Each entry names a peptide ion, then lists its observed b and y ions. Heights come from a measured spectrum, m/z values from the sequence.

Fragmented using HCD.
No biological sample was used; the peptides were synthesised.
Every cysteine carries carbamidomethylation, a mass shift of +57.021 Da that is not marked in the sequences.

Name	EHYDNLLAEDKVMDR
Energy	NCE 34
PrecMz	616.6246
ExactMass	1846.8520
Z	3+
mass         Intensity    label
963.456      999          y8
520.255      559          y4
267.109      529          b2
175.119      519          y1
648.350      470          y5
892.419      430          y7
763.377      420          y6
772.326      390          b6
1076.541     310          y9
421.186      300          y3
659.242      290          b5
791.383      260          y13(2+)
482.232      180          y8(2+)
538.774      120          y9(2+)
709.851      110          y12(2+)
324.679      100          y5(2+)
382.192      90           y6(2+)
430.172      90           b3
652.337      90           y11(2+)
885.410      90           b7
290.146      80           y2
956.447      30           b8

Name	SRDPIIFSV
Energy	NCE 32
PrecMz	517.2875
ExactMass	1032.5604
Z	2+
mass         Intensity    label
682.388      999          b6
205.118      569          y2
569.304      529          b5
829.457      529          b7
118.086      150          y1
359.167      120          b3
916.489      110          b8
352.187      80           y3
456.220      40           b4
244.140      20           b2
341.698      20           b6(2+)
415.232      10           b7(2+)
458.748      10           b8(2+)

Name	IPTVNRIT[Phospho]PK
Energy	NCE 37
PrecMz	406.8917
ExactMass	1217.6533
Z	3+
mass         Intensity    label
244.166      999          y2
147.113      869          y1
681.404      140          b6
211.144      100          b2
454.242      50           y7(2+)
808.408      40           y6